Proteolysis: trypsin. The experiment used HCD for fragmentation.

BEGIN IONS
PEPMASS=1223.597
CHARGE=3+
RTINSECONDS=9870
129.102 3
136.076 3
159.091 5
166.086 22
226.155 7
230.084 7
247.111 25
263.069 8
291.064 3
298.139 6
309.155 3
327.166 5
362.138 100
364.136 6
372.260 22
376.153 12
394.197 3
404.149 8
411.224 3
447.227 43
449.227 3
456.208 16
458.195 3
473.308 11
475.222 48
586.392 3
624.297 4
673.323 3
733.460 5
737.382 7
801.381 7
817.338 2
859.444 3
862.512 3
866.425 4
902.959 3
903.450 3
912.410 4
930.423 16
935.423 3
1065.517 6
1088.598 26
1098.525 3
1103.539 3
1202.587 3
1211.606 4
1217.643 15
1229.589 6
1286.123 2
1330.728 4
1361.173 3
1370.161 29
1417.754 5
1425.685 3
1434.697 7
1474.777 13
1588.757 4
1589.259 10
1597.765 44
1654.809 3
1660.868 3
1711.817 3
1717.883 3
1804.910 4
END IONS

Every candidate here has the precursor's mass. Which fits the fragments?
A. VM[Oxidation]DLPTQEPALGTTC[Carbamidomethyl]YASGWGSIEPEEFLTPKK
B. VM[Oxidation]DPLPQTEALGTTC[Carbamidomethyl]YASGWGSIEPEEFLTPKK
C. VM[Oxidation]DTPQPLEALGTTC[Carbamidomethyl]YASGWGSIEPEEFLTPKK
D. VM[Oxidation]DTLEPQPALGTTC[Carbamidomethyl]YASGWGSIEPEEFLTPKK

Answer: A

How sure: confident, 99%
Fragment assignments: y3+ 372.260, y4+ 473.308, y5+ 586.392, y6+ 733.460, y7+ 862.512, y9+ 1088.598, y10+ 1217.643, y11+ 1330.728, y12+ 1417.754, y13+ 1474.777, y14+ 1660.868, y15+ 1717.883, y15++ 859.444, y16+ 1804.910, y16++ 902.959, y22++ 1229.589, y23++ 1286.123, y25++ 1370.161, y26++ 1434.697, y29++ 1597.765, y31++ 1711.817, b2+ 247.111, b3+ 362.138, b4+ 475.222, b6+ 673.323, b7+ 801.381, b8+ 930.423, b10+ 1098.525, b11+ 1211.606, y1-H2O+ 129.102, y25-H2O++ 1361.173, y26-H2O++ 1425.685, y29-H2O++ 1588.757, y29-NH3++ 1589.259, b3-CH4SO+ 298.139, b4-CH4SO+ 411.224, b7-CH4SO+ 737.382, b8-CH4SO+ 866.425, b8-H2O+ 912.410, a4+ 447.227, int PK 226.155, int M[Oxidation]D 263.069, int PTQ-H2O 309.155, int PTQ 327.166, int M[Oxidation]DL 376.153, int PTQE 456.208, int PTQEPA 624.297, imm(Y) 136.076, imm(W) 159.091